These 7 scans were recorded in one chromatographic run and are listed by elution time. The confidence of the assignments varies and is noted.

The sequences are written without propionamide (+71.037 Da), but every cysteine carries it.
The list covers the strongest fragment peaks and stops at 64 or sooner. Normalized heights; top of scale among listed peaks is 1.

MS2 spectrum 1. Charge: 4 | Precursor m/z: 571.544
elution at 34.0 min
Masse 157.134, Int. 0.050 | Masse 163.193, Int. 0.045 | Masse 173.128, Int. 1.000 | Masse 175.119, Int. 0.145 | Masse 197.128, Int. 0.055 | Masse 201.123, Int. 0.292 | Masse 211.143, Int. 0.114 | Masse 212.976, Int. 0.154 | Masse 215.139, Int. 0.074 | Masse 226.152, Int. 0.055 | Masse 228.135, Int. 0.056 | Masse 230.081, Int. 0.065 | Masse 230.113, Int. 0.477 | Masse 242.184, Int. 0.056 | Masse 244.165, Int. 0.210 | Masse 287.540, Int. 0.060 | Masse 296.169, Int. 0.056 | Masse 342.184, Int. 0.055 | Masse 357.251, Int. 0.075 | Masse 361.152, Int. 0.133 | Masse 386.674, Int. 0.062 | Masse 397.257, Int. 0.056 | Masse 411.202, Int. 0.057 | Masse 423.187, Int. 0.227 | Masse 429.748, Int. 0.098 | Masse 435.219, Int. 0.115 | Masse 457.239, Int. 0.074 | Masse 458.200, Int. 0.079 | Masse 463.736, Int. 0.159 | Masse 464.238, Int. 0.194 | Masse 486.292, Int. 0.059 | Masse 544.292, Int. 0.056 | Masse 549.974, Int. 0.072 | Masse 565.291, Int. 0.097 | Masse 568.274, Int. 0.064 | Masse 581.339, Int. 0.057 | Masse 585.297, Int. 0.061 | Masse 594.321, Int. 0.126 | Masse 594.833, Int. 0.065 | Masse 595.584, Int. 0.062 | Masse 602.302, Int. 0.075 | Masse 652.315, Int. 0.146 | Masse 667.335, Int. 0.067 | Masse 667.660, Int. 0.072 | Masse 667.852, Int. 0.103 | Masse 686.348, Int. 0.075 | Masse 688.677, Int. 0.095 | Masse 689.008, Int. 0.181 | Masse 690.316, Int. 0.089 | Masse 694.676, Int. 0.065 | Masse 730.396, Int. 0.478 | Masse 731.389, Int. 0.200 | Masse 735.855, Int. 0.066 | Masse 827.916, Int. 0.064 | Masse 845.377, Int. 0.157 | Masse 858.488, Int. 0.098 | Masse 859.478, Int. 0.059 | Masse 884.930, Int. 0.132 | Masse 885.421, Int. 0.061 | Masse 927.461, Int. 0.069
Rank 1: TVQGKN(+0.98)GVYM(+15.99)TDIKPQGVAMK picked at isotope +1 0.65; or anything else 0.35
Peak identities: 730.396 is y_7, 858.488 is y_8, 429.748 is y_8++, 486.292 is y_9++, 594.321 is y_11++, 667.852 is y_12++, 884.930 is y_16++, 694.676 is y_19+++, 201.123 is b_2, 686.348 is b_7, 173.128 is a_2, 228.135 is GVA internal

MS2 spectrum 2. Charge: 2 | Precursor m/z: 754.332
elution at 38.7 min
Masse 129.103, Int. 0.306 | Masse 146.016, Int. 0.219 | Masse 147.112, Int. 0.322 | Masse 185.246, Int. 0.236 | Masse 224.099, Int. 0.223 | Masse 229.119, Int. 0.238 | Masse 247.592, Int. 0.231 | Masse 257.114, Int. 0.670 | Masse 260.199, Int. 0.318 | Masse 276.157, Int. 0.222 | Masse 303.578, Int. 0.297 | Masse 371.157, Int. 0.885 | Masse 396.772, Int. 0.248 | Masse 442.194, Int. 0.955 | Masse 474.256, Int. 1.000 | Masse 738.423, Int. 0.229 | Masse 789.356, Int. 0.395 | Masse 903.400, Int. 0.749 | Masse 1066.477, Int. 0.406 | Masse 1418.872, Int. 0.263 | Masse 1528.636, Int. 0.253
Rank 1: (+27.99)-DINAYNGEEPTEK 0.85; or anything else 0.15
Protein: Peroxiredoxin-6 (PRDX6, O77834); Protein positions: 85-97; Protein's organism: Bos taurus; Order not fixed by the main ion series: D1-I2, G7-E9, P10-T11
Peak identities: 147.112 is y_1, 276.157 is y_2, 474.256 is y_4, 789.356 is y_7, 903.400 is y_8, 1066.477 is y_9, 257.114 is b_2, 371.157 is b_3, 442.194 is b_4, 129.103 is y_1-H2O, 229.119 is a_2

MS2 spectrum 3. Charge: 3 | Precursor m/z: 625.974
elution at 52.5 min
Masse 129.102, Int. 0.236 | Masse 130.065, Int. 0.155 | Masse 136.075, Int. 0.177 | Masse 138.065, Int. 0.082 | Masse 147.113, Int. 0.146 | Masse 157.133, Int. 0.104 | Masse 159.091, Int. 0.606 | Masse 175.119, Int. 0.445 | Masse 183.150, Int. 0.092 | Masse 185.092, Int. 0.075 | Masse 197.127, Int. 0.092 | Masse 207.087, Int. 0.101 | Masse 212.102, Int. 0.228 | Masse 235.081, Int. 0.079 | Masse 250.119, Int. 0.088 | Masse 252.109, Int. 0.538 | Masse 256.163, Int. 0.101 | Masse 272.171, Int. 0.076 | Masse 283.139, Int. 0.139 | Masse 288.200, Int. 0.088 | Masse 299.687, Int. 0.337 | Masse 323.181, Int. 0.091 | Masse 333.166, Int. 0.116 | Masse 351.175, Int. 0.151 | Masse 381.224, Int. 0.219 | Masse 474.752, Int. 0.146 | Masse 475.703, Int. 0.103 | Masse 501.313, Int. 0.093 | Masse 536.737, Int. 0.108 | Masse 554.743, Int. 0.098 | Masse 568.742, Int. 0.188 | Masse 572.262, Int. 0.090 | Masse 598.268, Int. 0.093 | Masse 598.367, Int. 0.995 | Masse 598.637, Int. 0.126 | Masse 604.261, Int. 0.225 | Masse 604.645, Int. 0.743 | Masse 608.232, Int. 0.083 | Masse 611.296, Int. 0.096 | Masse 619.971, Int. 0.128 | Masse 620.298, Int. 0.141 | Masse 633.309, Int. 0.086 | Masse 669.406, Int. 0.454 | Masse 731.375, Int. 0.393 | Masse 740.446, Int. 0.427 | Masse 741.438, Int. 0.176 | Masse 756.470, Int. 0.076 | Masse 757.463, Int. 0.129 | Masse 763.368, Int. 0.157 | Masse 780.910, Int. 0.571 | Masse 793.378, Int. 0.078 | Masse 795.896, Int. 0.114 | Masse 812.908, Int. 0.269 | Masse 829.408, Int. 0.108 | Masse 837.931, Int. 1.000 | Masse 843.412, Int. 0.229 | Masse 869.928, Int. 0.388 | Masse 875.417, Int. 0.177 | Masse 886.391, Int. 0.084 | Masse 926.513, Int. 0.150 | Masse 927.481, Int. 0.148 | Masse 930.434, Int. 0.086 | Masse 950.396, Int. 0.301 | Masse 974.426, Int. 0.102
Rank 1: HNVM(+15.99)ISTEWAAPNVLR + a sodium ion in place of a proton (+21.982 Da) (site open) 0.90
Protein: Methanethiol oxidase (SELENBP1, Q2KJ32); Protein positions: 196-211; Protein's organism: Bos taurus
Peak identities: 175.119 is y_1, 288.200 is y_2, 501.313 is y_4, 598.367 is y_5, 299.687 is y_5++, 669.406 is y_6, 740.446 is y_7, 926.513 is y_8, 633.309 is y_11++, 763.368 is y_13++, 812.908 is y_14++, 869.928 is y_15++, 252.109 is b_2, 351.175 is b_3, 611.296 is b_5, 950.396 is b_8, 475.703 is b_8++, 568.742 is b_9++, 604.261 is b_10++, 731.375 is y_13-CH4SO++, 780.910 is y_14-CH4SO++, 837.931 is y_15-CH4SO++, 235.081 is b_2-NH3, 333.166 is b_3-H2O, 323.181 is a_3, 604.645 is precursor-CH4SO+++, 619.971 is precursor-H2O+++, 620.298 is precursor-NH3+++, 212.102 is PN internal, 283.139 is APN internal, 159.091 is imm(W)

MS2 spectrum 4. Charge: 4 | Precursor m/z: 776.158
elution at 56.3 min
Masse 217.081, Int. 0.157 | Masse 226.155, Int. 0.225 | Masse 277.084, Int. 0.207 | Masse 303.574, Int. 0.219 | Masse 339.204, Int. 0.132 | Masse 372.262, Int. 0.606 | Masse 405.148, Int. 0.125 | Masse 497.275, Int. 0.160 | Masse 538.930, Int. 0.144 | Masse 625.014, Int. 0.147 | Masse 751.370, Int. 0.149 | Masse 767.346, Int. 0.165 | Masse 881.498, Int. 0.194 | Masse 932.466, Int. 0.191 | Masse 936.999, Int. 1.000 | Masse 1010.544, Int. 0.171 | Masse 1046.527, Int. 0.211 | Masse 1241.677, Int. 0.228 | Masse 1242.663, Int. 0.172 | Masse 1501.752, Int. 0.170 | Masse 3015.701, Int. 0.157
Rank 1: LPAAVSTLQEM(+15.99)APGTTFKPVIGDSSVDPKK picked at isotope +1 0.45; or LPAAVSTLQ(+0.98)EM(+15.99)APGTTFKPVIGDSSVDPKK 0.15; or anything else 0.40
Peak identities for the leading candidate: 372.262 is y_3, 932.466 is y_9, 1241.677 is y_12, 936.999 is y_18++, 625.014 is y_18+++, 881.498 is b_9, 1010.544 is b_10, 226.155 is KP internal, 277.084 is EM(+15.99) internal, 339.204 is PAAV internal

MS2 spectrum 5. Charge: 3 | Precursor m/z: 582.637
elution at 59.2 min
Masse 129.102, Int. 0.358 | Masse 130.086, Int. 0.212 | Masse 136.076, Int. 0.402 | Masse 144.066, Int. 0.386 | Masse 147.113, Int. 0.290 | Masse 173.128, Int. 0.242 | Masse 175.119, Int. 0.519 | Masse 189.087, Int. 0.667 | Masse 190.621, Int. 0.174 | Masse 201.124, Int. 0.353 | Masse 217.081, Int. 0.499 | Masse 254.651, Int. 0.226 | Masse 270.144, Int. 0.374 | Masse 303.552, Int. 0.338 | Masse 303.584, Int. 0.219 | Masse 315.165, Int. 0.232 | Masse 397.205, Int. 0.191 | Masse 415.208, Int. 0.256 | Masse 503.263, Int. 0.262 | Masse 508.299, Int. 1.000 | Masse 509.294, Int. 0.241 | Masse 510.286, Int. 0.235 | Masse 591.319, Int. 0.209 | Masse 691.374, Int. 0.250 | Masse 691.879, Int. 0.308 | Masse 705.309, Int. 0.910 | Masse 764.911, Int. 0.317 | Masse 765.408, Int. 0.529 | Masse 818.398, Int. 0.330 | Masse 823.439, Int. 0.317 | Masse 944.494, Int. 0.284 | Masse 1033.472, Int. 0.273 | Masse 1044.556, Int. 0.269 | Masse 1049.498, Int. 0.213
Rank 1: DTFSIHYLM(+15.99)LPHVR picked at isotope +1 0.75; or anything else 0.25
Peak identities: 175.119 is y_1, 508.299 is y_4, 254.651 is y_4++, 1044.556 is y_8, 591.319 is y_9++, 691.374 is y_11++, 764.911 is y_12++, 217.081 is b_2, 189.087 is a_2, 136.076 is imm(Y), 691.879 is y_11++ 13C, 765.408 is y_12++ 13C

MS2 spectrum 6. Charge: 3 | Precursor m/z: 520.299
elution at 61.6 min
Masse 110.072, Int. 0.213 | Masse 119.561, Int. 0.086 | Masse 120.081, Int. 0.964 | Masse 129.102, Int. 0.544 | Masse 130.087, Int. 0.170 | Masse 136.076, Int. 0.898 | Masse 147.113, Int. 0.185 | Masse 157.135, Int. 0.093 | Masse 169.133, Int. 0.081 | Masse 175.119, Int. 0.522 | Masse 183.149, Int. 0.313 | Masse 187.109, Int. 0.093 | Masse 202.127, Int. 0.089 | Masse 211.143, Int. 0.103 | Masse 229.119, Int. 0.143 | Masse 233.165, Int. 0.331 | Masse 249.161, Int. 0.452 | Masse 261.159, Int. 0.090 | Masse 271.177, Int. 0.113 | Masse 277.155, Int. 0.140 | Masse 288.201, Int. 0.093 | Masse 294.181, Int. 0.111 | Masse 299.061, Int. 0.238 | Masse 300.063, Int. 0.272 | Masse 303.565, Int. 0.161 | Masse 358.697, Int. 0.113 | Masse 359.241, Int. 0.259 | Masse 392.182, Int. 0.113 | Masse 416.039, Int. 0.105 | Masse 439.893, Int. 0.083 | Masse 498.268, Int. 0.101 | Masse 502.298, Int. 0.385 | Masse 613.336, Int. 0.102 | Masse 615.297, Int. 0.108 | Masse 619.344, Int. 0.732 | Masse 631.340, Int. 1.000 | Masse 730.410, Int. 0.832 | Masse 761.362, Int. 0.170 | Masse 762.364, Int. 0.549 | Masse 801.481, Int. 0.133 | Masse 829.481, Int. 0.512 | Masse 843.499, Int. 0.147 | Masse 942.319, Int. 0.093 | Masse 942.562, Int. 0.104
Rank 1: KVEYVPLVEE(+14.02)ALR 0.90
Protein: Acyl-CoA synthetase short-chain family member 3, mitochondrial (ACSS3, A7MB45); Protein positions: 230-242; Protein's organism: Bos taurus; Order not fixed by the main ion series: K1-V5
Peak identities: 175.119 is y_1, 288.201 is y_2, 359.241 is y_3, 502.298 is y_4, 631.340 is y_5, 730.410 is y_6, 843.499 is y_7, 619.344 is b_5, 358.697 is b_6++, 829.481 is b_7, 271.177 is y_2-NH3, 613.336 is y_5-H2O, 211.143 is b_2-NH3, 801.481 is a_7, 229.119 is VE internal, 392.182 is VEY internal, 136.076 is imm(Y)

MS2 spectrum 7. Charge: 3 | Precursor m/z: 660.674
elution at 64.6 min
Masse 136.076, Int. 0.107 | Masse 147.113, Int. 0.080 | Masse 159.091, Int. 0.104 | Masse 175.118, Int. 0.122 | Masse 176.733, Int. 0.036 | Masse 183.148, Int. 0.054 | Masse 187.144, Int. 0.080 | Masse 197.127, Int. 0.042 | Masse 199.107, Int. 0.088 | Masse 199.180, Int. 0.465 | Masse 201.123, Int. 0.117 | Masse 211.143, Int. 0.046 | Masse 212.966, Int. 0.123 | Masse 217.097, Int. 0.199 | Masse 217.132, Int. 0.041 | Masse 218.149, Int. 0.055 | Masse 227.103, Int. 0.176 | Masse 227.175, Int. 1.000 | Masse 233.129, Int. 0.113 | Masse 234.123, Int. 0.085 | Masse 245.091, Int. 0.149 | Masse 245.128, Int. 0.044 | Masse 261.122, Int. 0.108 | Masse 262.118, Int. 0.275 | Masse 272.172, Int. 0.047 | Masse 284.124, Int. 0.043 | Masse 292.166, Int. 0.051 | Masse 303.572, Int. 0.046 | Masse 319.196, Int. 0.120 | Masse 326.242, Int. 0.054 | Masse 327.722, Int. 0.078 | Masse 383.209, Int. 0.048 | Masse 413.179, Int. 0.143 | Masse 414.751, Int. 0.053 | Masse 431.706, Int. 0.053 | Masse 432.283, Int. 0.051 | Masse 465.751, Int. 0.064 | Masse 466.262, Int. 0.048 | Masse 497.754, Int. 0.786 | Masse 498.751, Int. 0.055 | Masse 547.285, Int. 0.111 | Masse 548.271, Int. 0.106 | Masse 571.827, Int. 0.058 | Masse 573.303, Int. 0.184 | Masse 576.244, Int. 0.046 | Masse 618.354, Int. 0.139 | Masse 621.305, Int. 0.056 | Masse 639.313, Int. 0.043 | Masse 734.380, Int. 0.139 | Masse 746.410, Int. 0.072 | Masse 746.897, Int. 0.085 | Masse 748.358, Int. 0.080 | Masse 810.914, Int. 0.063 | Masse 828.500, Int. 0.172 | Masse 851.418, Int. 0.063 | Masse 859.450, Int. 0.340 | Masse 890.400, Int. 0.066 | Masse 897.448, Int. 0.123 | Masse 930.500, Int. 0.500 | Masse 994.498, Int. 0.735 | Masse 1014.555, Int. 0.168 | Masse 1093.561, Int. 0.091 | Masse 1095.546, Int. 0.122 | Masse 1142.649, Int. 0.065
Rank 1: FNPEWYKGEPIWLTAK picked at isotope +1 0.99
Protein: Ectonucleotide pyrophosphatase/phosphodiesterase family member 1 (ENPP1, F1MNS5); Protein positions: 296-311; Protein's organism: Bos taurus; Order not fixed by the main ion series: F1-N2, W5-Y6, G8-E9, P10-I11
Peak identities: 147.113 is y_1, 218.149 is y_2, 319.196 is y_3, 432.283 is y_4, 618.354 is y_5, 828.500 is y_7, 414.751 is y_7++, 1014.555 is y_9, 1142.649 is y_10, 571.827 is y_10++, 746.410 is y_12++, 810.914 is y_13++, 859.450 is y_14++, 573.303 is y_14+++, 262.118 is b_2, 201.123 is y_2-NH3, 245.091 is b_2-NH3, 234.123 is a_2, 284.124 is GEP internal, 413.179 is PEW internal, 576.244 is PEWY internal, 136.076 is imm(Y), 159.091 is imm(W)

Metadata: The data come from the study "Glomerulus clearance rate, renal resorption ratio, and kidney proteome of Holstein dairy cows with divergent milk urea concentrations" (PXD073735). Source organism: Bos taurus. Proteins were cut into peptides with trypsin. Instrument for these spectra: Q Exactive HF.